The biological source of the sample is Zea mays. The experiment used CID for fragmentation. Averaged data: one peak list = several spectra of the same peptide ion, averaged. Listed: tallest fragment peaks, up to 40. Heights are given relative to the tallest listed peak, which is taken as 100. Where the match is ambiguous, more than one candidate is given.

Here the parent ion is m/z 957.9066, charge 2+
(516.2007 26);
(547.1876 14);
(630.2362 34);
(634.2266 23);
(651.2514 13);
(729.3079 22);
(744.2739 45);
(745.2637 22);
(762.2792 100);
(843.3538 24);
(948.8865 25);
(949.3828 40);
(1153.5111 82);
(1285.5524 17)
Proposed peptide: GGSEESSQPVNNVNN[+0.9840]GHST (moderate); alternatively GGSEESSQPVNNVN[+0.9840]NGHST (very low)
The doubt is over which residue is modified.
Peaks accounted for for the first candidate: 762.2792 (b8); 1153.5111 (y11); 744.2739 (b8-H2O); 949.3828 (p-NH3++); 630.2362 (y6); 516.2007 (y5); 948.8865 (p-H2O++); 843.3538 (y8); 634.2266 (b7); 745.2637 (b8-NH3); 729.3079 (y7); 1285.5524 (b13); 547.1876 (b6)